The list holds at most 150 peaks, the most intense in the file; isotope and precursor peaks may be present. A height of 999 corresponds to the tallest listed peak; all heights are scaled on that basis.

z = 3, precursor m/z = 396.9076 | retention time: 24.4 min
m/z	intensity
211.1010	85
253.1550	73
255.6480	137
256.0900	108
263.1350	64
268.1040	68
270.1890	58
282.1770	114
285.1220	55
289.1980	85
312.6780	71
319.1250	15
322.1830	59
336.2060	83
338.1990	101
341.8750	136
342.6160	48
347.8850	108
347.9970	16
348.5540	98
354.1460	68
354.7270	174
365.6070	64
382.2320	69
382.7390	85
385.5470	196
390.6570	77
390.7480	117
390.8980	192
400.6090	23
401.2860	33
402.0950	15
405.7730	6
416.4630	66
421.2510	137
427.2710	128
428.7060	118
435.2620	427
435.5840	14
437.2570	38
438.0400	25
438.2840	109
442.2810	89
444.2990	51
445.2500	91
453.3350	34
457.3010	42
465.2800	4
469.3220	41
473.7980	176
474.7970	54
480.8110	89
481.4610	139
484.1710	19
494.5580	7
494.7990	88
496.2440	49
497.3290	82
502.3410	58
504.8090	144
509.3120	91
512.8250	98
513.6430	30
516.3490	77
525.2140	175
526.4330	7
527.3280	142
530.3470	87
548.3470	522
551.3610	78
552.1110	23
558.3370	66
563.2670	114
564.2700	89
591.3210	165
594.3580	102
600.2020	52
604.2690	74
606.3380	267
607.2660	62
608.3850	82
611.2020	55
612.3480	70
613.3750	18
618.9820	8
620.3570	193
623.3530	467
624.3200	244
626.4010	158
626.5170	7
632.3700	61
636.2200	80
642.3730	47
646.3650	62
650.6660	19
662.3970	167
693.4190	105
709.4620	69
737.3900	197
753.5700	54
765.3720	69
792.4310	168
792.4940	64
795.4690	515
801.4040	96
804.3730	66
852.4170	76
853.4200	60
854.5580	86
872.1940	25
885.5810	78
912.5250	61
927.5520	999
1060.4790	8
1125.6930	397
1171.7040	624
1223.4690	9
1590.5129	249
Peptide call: EIRKNILRF - high
Precursor mass error: -10.8 ppm; Explained intensity: 21%; Cleavages seen: 6 of 8; Observed mass: 1187.701 Da; Residues whose order the peaks leave open: R3-K4, R8-F9
Peak labels:
ion	m/z
b4-NH3^2	255.6480
b5-NH3^2	312.6780
y2	322.1830
precursor-H2O^3	390.8980
y3	435.2620
y7-NH3^2	465.2800
y7^2	473.7980
b4-H2O	509.3120
b4	527.3280
y8^2	530.3470
y4	548.3470
b5-H2O	623.3530
b5-NH3	624.3200
y5	662.3970

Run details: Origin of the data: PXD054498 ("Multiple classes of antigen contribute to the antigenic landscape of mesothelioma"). Derived from Homo sapiens. Sample details: material: pleural effusion cells; clinical group: epithelioid malignant pleural mesothelioma; extract: HLA class I peptides (W6/32 immunoprecipitation). Peptides analyzed as is, no protease digest. The measurements were made on Bruker Daltonics timsTOF series.